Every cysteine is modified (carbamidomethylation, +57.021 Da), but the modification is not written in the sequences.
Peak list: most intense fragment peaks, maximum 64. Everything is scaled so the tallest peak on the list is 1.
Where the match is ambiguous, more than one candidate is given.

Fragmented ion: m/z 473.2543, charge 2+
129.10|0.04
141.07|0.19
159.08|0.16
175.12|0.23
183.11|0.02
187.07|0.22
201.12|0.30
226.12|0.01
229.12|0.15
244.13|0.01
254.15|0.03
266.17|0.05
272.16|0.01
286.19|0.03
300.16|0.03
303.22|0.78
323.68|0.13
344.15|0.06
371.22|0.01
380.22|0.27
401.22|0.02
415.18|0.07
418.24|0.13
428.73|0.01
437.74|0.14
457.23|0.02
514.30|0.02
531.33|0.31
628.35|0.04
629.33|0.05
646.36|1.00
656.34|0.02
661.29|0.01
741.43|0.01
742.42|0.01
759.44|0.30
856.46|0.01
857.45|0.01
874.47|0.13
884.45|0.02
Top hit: ADIDLDKR, firm
Mass error: +1.4 ppm; Backbone bonds with an ion: 7 of 7; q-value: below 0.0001; Source protein: Small ribosomal subunit protein uS13 (LOC113493481, A0A2H4WW82); Organism: Trichoplusia ni
Marked peaks: a2 159.08, y1 175.12, b2 187.07, internal DI-CO 201.12, internal DI 229.12, internal DK 244.13, y4++ 266.17, a3 272.16, y2-NH3 286.19, b3 300.16, y2 303.22, y5++ 323.68, internal DID 344.15, y6-H2O++ 371.22, y6++ 380.22, y3-NH3 401.22, b4 415.18, y3 418.24, y7-H2O++ 428.73, y7++ 437.74, internal DIDL 457.23, y4-NH3 514.30, y4 531.33, y5-H2O 628.35, y5-NH3 629.33, y5 646.36, y6-H2O 741.43, y6-NH3 742.42, y6 759.44, y7-H2O 856.46, y7-NH3 857.45, y7 874.47

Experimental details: The analysed material came from Trichoplusia ni. Recorded for this sample: strain: High Five cells; material: purified recombinant human UBR4/KCMF1/CALM1 complex with copurified insect proteins; extract: HisTrap affinity and size-exclusion purification. Proteolysis: trypsin. Mass spectrometer: Orbitrap Exploris 480. Fragmentation method: HCD.